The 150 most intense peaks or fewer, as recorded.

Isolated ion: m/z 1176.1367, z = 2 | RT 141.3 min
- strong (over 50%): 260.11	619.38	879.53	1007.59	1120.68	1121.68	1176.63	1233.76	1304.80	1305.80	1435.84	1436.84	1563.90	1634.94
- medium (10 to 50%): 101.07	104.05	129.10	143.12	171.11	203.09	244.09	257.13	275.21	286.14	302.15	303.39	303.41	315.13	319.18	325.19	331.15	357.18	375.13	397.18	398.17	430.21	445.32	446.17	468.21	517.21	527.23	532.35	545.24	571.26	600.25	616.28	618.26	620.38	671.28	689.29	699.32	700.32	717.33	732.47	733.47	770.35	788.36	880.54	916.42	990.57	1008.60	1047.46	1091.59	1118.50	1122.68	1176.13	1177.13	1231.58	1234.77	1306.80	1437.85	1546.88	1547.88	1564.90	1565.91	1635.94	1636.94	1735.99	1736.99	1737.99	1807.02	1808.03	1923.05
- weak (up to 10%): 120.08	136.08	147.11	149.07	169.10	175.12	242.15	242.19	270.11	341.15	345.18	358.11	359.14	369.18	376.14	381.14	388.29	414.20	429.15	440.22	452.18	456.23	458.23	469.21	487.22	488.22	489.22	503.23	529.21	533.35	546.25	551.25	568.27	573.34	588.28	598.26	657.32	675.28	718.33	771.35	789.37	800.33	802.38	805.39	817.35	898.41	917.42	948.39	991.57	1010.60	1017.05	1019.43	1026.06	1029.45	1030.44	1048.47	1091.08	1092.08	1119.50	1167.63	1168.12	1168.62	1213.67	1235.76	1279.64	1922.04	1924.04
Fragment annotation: 619.38 is y(6) | 1304.80 is y(12) | 1120.68 is y(10) | 1007.59 is y(9) | 1233.76 is y(11) | 1176.63 is parent^2+i | 879.53 is y(8) | 1435.84 is y(13) | 1305.80 is y(12)+i | 1436.84 is y(13)+i | 1121.68 is y(10)+i | 1563.90 is y(14) | 260.11 is int MQ | 1634.94 is y(15) | 375.13 is int MQD | 732.47 is y(7) | 1635.94 is y(15)+i | 1177.13 is parent^2+2i | 1564.90 is y(14)+i | 1234.77 is y(11)+i | 129.10 is y(1)-18 | 1735.99 is y(16) | 1176.13 is parent^2 | 1736.99 is y(16)+i | 104.05 is imm M | 171.11 is b(2) | 446.17 is int AMQD | 1008.60 is y(9)+i | 532.35 is y(5) | 545.24 is b(5) | 880.54 is y(8)+i | 244.09 is int QD | 699.32 is b(7)-18 | 620.38 is y(6)+i | 275.21 is y(2) | 445.32 is y(4) | 331.15 is int AMQ | 770.35 is b(8)-18 | 990.57 is y(9)-17 | 788.36 is b(8) | 315.13 is int QDA | 302.15 is b(3) | 916.42 is b(9) | 616.28 is b(6) | 1546.88 is y(14)-17 | 1808.03 is y(17)+i | 1306.80 is y(12)+2i | 1437.85 is y(13)+2i | 1737.99 is y(16)+2i | 430.21 is b(4) | 1047.46 is b(10) | 1547.88 is y(14)-17+i | 101.07 is imm Q | 1636.94 is y(15)+2i | 1807.02 is y(17) | 717.33 is b(7) | 1565.91 is y(14)+2i | 733.47 is y(7)+i | 1118.50 is b(11) | 1231.58 is b(12) | 1923.05 is y(18)+i | 143.12 is a(2) | 527.23 is b(5)-18 | 203.09 is int AM | 700.32 is b(7)-18+i | 1091.59 is y(20)^2+i | 1122.68 is y(10)+2i | 917.42 is b(9)+i | 789.37 is b(8)+i | 898.41 is b(9)-18 | 771.35 is b(8)-18+i | 1168.12 is parent-17^2+i | 546.25 is b(5)+i | 588.28 is a(6) | 242.15 is int LQ | 1235.76 is y(11)+2i | 120.08 is imm F | 533.35 is y(5)+i | 1167.63 is parent-17^2 | 147.11 is y(1) | 1092.08 is y(20)^2+2i | 1119.50 is b(11)+i | 1922.04 is y(18) | 1029.45 is b(10)-18 | 598.26 is b(6)-18 | 1091.08 is y(20)^2 | 1017.05 is y(19)-17^2 | 1168.62 is parent-17^2+2i | 1924.04 is y(18)+2i | 376.14 is int MQD+i | 1030.44 is b(10)-17 | 345.18 is int ISSG | 388.29 is y(3) | 991.57 is y(9)-17+i | 242.19 is int LK | 718.33 is b(7)+i | 1048.47 is b(10)+i
Assignment: VAMQDATAQMALLQFISSGLKK
Certainty: confident
Modifications: none; Elemental formula: C103H175N27O31S2; Calculated monoisotopic mass: 2350.2389 Da; Error: +8.5 ppm; Matched intensity: 82%; Backbone bonds with an ion: 20 of 21; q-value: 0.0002; Organism: Drosophila melanogaster; Neutral mass: 2350.259 Da

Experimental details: Sample from Drosophila melanogaster. Protease used: trypsin. Fragmentation used: HCD.